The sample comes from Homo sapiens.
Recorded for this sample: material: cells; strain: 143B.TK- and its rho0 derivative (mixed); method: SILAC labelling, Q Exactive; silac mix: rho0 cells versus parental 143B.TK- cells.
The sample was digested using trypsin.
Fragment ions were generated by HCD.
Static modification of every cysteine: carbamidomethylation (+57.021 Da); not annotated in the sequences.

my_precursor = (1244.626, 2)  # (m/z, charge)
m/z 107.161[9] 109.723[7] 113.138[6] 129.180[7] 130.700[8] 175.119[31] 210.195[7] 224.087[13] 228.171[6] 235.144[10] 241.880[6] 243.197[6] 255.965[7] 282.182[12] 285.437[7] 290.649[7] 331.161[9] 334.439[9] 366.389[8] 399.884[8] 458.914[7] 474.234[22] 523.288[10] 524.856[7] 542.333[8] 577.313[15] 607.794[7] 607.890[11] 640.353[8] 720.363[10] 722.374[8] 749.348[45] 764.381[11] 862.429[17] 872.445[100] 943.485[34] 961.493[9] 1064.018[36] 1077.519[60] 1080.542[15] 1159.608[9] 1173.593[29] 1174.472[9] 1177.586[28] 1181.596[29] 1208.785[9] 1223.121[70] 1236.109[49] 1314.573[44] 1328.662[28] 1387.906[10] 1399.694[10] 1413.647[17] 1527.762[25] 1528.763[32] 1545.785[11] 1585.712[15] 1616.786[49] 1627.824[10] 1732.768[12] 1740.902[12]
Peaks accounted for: y1 at 175.119; internal-TTQ at 331.161; b4-H2O at 474.234; b6 at 749.348; y14^2+ at 764.381; b7 at 862.429; y8 at 872.445; y9 at 943.485; b8 at 961.493; y10 at 1080.542; y21^2+ at 1173.593; y11 at 1181.596; precursor-NH3^2+ at 1236.109; y12 at 1328.662; y13 at 1399.694; y14 at 1527.762; b13-NH3 at 1528.763; b13 at 1545.785; b14 at 1616.786
Rank 1: [+43.0058]-VFTTQELVQAFTHAPATLEADR
Match confidence: secure
Modified residues: carbamylation on the N-terminus; Elemental formula: C110H170N30O36; Calculated mass: 2487.2394 Da; Matched intensity: 49%; Cleavages seen: 11 of 21; Measured neutral mass: 2487.237 Da